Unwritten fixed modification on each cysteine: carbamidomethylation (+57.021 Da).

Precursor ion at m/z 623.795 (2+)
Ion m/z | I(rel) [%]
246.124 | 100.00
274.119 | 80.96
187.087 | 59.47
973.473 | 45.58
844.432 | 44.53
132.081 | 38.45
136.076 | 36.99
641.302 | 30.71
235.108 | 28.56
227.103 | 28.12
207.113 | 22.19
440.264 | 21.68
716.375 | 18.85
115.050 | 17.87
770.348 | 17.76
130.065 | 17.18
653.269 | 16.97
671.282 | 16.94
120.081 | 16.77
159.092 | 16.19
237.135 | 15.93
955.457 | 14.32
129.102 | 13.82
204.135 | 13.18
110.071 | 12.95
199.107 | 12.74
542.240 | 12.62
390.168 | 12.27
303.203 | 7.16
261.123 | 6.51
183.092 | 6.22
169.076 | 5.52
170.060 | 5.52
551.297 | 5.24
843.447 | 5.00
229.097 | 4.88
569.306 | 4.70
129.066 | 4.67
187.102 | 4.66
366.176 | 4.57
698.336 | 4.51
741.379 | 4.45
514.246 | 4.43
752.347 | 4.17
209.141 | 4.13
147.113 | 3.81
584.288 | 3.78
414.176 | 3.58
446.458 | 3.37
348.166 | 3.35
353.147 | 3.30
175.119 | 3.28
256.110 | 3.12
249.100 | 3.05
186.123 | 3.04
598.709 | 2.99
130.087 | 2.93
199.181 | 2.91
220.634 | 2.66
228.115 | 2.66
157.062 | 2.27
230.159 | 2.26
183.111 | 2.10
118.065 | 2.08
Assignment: SWEGAFQ[Deamidated]HVGK
Estimated probability: 99%
PTMs: deamidation on Q7 | Formula: C57H79N15O17 | Monoisotopic mass: 1245.5778 Da | Cleavages seen: 8 of 10 | Protein: Elongation factor 1-gamma (EEF1G, P26641) | Precursor neutral mass: 1245.575 Da
Ions assigned:
mz,ion
110.071,immonium H
120.081,immonium F
129.066,GA internal
129.102,y1-H2O
130.087,y1-NH3
147.113,y1
159.092,immonium W
186.123,y2-H2O
204.135,y2
209.141,HV-CO internal
237.135,HV internal
246.124,a2
256.110,b2-H2O
274.119,b2
303.203,y3
366.176,Q[Deamidated]HV internal
414.176,FQ[Deamidated]H internal
440.264,y4
569.306,y5
716.375,y6
844.432,y8
955.457,y9-H2O
973.473,y9

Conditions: The sample material stems from Homo sapiens. Fragmentation | HCD.